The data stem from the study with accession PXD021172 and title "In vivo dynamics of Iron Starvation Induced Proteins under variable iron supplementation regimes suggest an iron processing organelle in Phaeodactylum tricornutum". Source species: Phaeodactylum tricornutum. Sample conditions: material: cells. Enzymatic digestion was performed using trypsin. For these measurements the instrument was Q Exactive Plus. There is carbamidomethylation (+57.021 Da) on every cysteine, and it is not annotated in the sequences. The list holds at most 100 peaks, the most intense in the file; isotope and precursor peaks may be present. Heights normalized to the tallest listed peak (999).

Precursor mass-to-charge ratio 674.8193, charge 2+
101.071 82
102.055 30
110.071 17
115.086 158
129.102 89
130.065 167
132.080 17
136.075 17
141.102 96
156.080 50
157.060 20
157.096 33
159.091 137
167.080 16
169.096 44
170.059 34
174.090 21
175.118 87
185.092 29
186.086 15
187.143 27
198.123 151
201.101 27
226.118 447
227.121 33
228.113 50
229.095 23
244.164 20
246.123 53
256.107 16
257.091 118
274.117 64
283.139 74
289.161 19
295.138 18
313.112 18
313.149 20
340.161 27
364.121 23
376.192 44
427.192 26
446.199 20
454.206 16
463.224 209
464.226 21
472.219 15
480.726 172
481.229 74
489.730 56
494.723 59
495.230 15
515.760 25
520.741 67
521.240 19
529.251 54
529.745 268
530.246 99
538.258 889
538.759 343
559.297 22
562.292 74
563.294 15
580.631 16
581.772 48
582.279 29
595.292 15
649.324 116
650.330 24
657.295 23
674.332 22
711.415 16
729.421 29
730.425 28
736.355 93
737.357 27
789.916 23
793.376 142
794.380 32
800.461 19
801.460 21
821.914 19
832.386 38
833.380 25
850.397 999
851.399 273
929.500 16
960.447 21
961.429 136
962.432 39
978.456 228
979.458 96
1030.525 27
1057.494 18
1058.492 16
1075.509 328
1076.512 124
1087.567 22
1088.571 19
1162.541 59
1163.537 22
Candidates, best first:
1. WSPQGGSSVSSNR - 0.99
Mods: none | Theoretical neutral mass: 1347.6167 Da | Share of listed intensity explained: 80% | Bonds covered: 12 of 12 | Species: Phaeodactylum tricornutum | Precursor neutral mass: 1347.624 Da | Stretches of unproven order: none
Labelled peaks: 101.071 -> immonium Q, 157.096 -> internal SP-CO, 159.091 -> immonium W, 167.080 -> internal SP-H2O, 175.118 -> y(1), 185.092 -> internal SP, 186.086 -> internal QG, 198.123 -> internal PQ-CO, 226.118 -> internal PQ, 227.121 -> internal PQ isotope, 246.123 -> a(2), 256.107 -> b(2)-H2O, 274.117 -> b(2), 283.139 -> internal PQG, 289.161 -> y(2), 295.138 -> internal SPQ-H2O, 313.149 -> internal SPQ, 340.161 -> internal PQGG, 376.192 -> y(3), 427.192 -> internal PQGGS, 446.199 -> y(4)-NH3, 463.224 -> y(4), 464.226 -> y(4) isotope, 480.726 -> y(10)-H2O²⁺, 481.229 -> y(10)-H2O²⁺ isotope, 489.730 -> y(10)²⁺, 529.251 -> y(11)-H2O²⁺, 529.745 -> y(11)-NH3²⁺, 530.246 -> y(11)-NH3²⁺ isotope, 538.258 -> y(11)²⁺, 538.759 -> y(11)²⁺ isotope, 562.292 -> y(5), 563.294 -> y(5) isotope, 581.772 -> y(12)²⁺, 582.279 -> y(12)²⁺ isotope, 649.324 -> y(6), 650.330 -> y(6) isotope, 736.355 -> y(7), 737.357 -> y(7) isotope, 793.376 -> y(8), 794.380 -> y(8) isotope, 832.386 -> y(9)-H2O, 850.397 -> y(9), 851.399 -> y(9) isotope, 960.447 -> y(10)-H2O, 961.429 -> y(10)-NH3, 962.432 -> y(10)-NH3 isotope, 978.456 -> y(10), 979.458 -> y(10) isotope, 1057.494 -> y(11)-H2O, 1058.492 -> y(11)-H2O isotope, 1075.509 -> y(11), 1076.512 -> y(11) isotope, 1162.541 -> y(12), 1163.537 -> y(12) isotope